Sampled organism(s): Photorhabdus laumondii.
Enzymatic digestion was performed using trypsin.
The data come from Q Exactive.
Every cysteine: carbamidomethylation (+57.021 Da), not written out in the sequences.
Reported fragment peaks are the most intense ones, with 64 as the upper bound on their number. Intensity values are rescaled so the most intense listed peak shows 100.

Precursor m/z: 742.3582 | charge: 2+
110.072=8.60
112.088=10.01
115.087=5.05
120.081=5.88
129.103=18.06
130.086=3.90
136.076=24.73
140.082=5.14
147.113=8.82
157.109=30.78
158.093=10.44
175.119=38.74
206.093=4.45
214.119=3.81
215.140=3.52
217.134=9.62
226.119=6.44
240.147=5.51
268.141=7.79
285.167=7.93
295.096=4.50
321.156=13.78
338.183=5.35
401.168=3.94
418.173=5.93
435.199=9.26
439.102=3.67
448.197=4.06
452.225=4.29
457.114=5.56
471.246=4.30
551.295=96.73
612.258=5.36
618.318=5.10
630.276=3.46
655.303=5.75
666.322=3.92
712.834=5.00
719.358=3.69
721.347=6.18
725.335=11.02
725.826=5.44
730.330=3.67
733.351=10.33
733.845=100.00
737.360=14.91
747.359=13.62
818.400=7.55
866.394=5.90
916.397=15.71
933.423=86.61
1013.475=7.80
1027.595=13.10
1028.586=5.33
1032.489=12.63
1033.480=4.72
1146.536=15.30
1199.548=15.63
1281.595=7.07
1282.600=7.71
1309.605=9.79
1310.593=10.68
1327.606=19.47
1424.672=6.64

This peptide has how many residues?
Peptide length = 11 residues.

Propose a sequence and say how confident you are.
RQWFEADVNYR - 99%

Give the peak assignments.
175.119 (y1), 338.183 (y2), 452.225 (y3), 551.295 (y4), 666.322 (y5), 737.360 (y6), 866.394 (y7), 1013.475 (y8), 1199.548 (y9), 1327.606 (y10), 285.167 (b2), 471.246 (b3), 618.318 (b4), 747.359 (b5), 818.400 (b6), 933.423 (b7), 1032.489 (b8), 1146.536 (b9), 1309.605 (b10), 655.303 (b10 2+), 157.109 (y1-H2O), 158.093 (y1-NH3), 321.156 (y2-NH3), 435.199 (y3-NH3), 1310.593 (y10-NH3), 268.141 (b2-NH3), 730.330 (b5-NH3), 916.397 (b7-NH3), 719.358 (a5), 1281.595 (a10), 733.351 (p-H2O 2+), 733.845 (p-NH3 2+), 214.119 (int(VN)), 112.088 (immonium R-NH3), 120.081 (immonium F), 136.076 (immonium Y), 1033.480 (b8 13C), 1282.600 (a10 13C)

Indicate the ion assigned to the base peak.
m/z 733.845 = p-NH3 2+; the whole peptide after loss of ammonia.

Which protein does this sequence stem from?
Ribonuclease (GPY51_21825, A0A6L9JT46), residues 113 to 123.

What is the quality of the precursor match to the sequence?
A theoretical m/z of 742.3575 puts the error at +1.0 ppm.